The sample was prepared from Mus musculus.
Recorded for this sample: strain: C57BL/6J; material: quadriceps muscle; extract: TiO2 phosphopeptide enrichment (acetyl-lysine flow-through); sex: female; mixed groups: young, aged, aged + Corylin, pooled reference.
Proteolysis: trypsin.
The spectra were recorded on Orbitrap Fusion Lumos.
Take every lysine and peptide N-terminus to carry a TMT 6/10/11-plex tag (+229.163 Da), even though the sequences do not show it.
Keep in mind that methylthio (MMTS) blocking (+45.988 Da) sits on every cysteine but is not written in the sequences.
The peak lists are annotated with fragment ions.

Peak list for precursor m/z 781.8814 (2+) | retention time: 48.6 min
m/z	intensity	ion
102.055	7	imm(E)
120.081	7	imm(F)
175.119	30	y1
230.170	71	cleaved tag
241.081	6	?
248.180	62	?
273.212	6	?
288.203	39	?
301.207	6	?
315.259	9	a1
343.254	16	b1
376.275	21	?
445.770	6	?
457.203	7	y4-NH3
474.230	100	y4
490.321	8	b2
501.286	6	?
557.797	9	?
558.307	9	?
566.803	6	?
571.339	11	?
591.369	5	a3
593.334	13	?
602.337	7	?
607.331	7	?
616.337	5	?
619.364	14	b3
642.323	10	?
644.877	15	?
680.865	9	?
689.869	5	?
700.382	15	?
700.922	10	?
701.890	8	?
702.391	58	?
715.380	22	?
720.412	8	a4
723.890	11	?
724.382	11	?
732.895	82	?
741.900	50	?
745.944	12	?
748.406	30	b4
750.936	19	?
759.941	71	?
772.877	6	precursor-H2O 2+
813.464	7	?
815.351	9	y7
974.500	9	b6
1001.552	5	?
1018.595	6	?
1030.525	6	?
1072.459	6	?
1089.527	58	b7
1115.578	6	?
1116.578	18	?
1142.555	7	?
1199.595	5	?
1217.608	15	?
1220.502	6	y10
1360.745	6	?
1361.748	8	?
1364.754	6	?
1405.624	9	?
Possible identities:
1. LFEEPEDPSN[+0.9840]R [90%]
Mods: deamidation on N10 | Share of listed intensity explained: 35% | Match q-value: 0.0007 | Precursor neutral mass: 1561.748 Da | Order not fixed by the main ion series: P5-E6, P8-N10